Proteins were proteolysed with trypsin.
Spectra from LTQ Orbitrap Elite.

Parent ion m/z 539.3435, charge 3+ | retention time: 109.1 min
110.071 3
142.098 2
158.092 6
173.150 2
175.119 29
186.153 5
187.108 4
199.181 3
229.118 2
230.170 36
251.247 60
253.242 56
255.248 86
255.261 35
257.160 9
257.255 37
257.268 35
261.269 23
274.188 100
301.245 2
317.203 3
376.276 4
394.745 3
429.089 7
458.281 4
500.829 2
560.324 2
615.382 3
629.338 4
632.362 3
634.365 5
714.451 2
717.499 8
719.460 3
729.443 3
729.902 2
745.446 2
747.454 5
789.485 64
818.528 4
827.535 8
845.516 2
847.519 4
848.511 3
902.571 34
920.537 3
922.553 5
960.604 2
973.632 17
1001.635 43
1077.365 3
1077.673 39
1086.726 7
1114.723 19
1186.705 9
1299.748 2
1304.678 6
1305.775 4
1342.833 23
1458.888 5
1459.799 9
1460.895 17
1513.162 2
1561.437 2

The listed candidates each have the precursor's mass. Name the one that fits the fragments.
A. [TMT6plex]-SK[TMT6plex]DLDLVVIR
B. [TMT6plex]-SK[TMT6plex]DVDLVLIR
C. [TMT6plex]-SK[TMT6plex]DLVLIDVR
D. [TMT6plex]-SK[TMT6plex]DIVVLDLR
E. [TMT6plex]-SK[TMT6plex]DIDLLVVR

C
How many b and y ions match? 7 for A, 4 for B, 11 for C, 8 for D and 8 for E.

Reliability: 99%
Ion assignments: y1-NH3+ (158.092), y1+ (175.119), cleaved tag (230.170), y2-NH3+ (257.160), y2+ (274.188), b1+ (317.203), y5+ (615.382), y6+ (714.451), b3+ (789.485), y7+ (827.535), b4+ (902.571), b5+ (1001.635), a6+ (1086.726), b6+ (1114.723), b8+ (1342.833)